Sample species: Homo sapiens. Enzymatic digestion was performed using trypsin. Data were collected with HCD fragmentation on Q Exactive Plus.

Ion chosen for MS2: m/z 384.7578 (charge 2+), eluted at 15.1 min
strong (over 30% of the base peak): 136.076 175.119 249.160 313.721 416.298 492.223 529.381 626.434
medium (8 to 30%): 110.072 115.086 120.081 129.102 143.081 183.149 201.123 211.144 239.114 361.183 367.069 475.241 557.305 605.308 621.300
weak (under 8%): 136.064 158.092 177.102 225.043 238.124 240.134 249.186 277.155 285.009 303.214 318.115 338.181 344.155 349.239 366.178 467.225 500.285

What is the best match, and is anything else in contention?
AAPLLRK (confident, 99%)

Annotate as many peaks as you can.
303.214 (y2) | 416.298 (y3) | 529.381 (y4) | 626.434 (y5) | 313.721 (y5++) | 349.239 (y6++) | 143.081 (b2) | 240.134 (b3) | 129.102 (y1-H2O) | 115.086 (a2)

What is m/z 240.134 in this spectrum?
m/z 240.134 = b3; the first 3 residues (AAP), charge 1+.

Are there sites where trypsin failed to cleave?
The missed-cleavage count is 1, with no cut after R6.

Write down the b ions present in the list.
b2 and b3.

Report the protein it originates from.
Molybdenum cofactor sulfurase (MOCOS, Q96EN8), residues 281 to 287.